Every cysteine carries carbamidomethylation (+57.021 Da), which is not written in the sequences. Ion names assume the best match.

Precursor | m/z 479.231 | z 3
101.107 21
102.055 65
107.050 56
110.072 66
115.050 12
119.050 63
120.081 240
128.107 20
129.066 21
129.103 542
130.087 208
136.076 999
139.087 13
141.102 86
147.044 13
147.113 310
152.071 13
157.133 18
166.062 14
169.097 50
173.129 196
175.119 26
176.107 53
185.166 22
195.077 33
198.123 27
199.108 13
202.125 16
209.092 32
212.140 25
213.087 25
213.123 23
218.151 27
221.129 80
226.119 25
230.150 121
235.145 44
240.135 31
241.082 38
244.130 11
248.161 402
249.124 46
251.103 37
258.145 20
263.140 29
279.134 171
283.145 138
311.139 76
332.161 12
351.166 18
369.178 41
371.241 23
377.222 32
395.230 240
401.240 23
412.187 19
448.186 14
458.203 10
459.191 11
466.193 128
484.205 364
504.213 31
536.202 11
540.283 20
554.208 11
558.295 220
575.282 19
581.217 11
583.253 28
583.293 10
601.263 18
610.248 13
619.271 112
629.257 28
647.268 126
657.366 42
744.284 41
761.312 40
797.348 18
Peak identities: y(1) +K (147.113), y(2) +T (248.161), y(3) +F (395.230), y(4) +Y (558.295), y(5) +V (657.366), y(1)-H2O (129.103), y(1)-NH3 (130.087), y(2)-H2O (230.150), y(3)-H2O (377.222), y(4)-H2O (540.283), b(2)-H2O (241.082), b(3)-H2O (369.178), b(4)-H2O (484.205), b(5)-H2O (647.268), b(6)-H2O (761.312), a(1) (102.055), internal-FT-CO (221.129), internal-VY-CO (235.145), internal-EK-H2O (240.135), internal-KD (244.130), internal-FT (249.124), internal-EK (258.145), internal-VY (263.140), internal-YF-CO (283.145), internal-YF (311.139), internal-YFT (412.187), Imm-K (101.107), Imm-F (120.081), Imm-Y (136.076)
What it could be: {"EEKDYNVYFTK": "99%"}
Modifications: none; Molecular formula: C66H94N14O22; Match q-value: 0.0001; Measured neutral mass: 1434.671 Da; Residues the ladder does not order: E1-N6

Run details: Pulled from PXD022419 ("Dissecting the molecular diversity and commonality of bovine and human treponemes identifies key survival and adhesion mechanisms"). Sample details: material: cell pellet. Cleavage enzyme: trypsin. Instrument | Q Exactive.